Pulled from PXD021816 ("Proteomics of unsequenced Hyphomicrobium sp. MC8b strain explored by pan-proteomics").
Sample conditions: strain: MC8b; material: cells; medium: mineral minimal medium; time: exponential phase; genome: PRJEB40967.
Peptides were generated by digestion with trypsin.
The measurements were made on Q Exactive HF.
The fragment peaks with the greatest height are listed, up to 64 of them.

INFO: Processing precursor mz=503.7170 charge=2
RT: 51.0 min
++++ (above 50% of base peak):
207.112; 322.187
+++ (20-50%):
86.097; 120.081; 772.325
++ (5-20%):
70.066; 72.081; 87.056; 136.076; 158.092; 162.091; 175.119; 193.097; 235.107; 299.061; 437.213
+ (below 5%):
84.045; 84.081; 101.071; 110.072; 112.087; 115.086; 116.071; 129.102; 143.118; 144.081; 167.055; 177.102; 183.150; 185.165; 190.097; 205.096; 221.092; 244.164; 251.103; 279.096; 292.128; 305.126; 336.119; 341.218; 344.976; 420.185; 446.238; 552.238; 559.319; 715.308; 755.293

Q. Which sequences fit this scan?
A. SFGYDDFR (confidence 99%)

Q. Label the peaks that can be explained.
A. 175.119 -> y1, 322.187 -> y2, 437.213 -> y3, 552.238 -> y4, 715.308 -> y5, 772.325 -> y6, 235.107 -> b2, 292.128 -> b3, 158.092 -> y1-NH3, 420.185 -> y3-NH3, 755.293 -> y6-NH3, 207.112 -> a2, 177.102 -> internal FG-CO, 193.097 -> internal GY-CO, 205.096 -> internal FG, 221.092 -> internal GY, 251.103 -> internal YD-CO, 279.096 -> internal YD, 336.119 -> internal GYD, 112.087 -> immonium R-NH3, 120.081 -> immonium F, 136.076 -> immonium Y

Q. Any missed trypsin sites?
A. No missed sites.

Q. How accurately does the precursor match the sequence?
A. Calc. m/z 503.7169, error +0.2 ppm.